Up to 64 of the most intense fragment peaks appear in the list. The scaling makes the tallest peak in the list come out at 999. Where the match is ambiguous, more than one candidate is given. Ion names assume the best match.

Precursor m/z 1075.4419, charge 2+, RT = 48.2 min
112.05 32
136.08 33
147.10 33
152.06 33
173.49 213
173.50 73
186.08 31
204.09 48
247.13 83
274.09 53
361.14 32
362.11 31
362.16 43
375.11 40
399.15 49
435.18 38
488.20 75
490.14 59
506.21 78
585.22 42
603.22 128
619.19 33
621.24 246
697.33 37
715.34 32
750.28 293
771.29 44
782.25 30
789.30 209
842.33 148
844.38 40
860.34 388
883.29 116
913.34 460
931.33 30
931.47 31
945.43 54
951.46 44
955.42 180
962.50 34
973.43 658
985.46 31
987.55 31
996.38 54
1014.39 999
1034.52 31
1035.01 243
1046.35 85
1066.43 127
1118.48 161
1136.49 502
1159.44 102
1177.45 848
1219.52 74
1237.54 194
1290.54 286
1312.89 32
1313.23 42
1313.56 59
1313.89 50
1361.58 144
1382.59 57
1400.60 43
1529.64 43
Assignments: 1014.39 = y9; 1177.45 = y10; 973.43 = b9; 1136.49 = b10; 913.34 = y8; 860.34 = b8; 750.28 = y7; 1290.54 = y11; 621.24 = y6; 789.30 = b7; 1237.54 = b11; 955.42 = b9-H2O; 1118.48 = b10-H2O; 842.33 = b8-H2O; 1361.58 = y12; 603.22 = b6; 1066.43 = precursor-H2O^2; 1159.44 = y10-H2O; 247.13 = y2; 506.21 = y5; 488.20 = b5; 1219.52 = b11-H2O; 1382.59 = b12-H2O; 996.38 = y9-H2O; 945.43 = a9; 399.15 = b4-H2O; 771.29 = b7-H2O; 1400.60 = b12; 1529.64 = b13; 362.16 = y3; 585.22 = b6-H2O; 375.11 = int DGSD; 136.08 = immonium Y
Likeliest peptide: EESAADWALYTYEDGSDDL [0.99]
Mass error: +2.1 ppm; Cleavages seen: 12 of 18; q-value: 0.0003; Order taken from the database: E1-A5, G15-S16, D18-L19

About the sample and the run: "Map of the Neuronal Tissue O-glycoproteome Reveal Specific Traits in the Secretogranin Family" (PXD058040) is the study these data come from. The sample material stems from Homo sapiens. The sample: strain: SH-SY5Y; material: conditioned culture medium (secretome); genotype: wild type; medium: serum-free RPMI. Protease used: trypsin. MS/MS on Orbitrap Fusion, fragmentation by HCD.